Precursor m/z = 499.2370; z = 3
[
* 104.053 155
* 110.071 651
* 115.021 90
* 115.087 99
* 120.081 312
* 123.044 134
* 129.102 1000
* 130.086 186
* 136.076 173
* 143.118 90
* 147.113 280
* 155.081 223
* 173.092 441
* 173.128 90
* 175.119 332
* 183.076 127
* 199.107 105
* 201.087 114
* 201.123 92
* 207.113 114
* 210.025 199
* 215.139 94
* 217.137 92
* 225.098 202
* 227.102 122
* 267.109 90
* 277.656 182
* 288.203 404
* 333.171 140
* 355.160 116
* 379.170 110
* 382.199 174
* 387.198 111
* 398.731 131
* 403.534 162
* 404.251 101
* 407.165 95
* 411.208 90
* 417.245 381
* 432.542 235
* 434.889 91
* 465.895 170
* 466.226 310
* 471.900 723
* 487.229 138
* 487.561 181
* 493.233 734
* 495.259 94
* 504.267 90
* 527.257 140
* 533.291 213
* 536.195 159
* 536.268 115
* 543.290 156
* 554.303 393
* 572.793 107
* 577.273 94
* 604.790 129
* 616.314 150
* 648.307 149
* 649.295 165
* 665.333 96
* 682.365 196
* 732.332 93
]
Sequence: EASHELM(+15.99)QHELR
Conf.: 99%
Not ruled out: nothing close
Mods: oxidation on M7
Formula: C61H98N20O22S
Calculated mass: 1494.6885 Da
Error: +0.4 ppm
Protein: E3 ubiquitin-protein ligase RBBP6 (Rbbp6, P97868)
Position in protein: 1380-1391
Taxon: Mus musculus
Stretches of unproven order: E1-A2, E5-M7
Fragment matches: 175.119 is y1 | 288.203 is y2 | 417.245 is y3 | 554.303 is y4 | 277.656 is y4^2+ | 682.365 is y5 | 536.268 is y8^2+ | 604.790 is y9^2+ | 403.534 is y9^3+ | 648.307 is y10^2+ | 432.542 is y10^3+ | 201.087 is b2 | 665.333 is y5-17 | 333.171 is y5-17^2+ | 504.267 is y8-64^2+ | 527.257 is y8-18^2+ | 572.793 is y9-64^2+ | 616.314 is y10-64^2+ | 183.076 is b2-18 | 407.165 is b4-18 | 649.295 is b6-18 | 173.092 is a2 | 493.233 is parent-18^3+ | 225.098 is internal SH | 267.109 is internal HE | 104.053 is immonium M | 110.071 is immonium H

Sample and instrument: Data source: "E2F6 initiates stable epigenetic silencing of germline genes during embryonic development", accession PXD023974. The origin of the sample is Mus musculus. The sample: strain: E14TG2a embryonic stem cells; material: nuclear extract; genotype: control (no tagged E2F6); treatment: anti-HA immunoprecipitation. The mass spectrometer was Q Exactive Plus.